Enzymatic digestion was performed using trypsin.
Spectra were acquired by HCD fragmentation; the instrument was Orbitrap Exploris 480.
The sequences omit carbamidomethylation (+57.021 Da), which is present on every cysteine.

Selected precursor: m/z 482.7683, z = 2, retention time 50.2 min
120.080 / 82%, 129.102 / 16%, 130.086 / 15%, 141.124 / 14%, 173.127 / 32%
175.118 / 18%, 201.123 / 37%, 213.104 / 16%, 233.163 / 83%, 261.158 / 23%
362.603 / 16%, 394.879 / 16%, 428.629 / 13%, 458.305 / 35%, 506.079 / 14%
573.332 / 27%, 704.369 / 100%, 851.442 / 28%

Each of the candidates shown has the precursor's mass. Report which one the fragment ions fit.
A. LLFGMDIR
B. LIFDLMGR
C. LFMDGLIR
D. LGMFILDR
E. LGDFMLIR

Best fit: C

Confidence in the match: firm
Peak assignments: [(120.080, "imm. F"), (175.118, "y1"), (233.163, "a2"), (261.158, "b2"), (458.305, "y4"), (573.332, "y5"), (704.369, "y6"), (851.442, "y7")]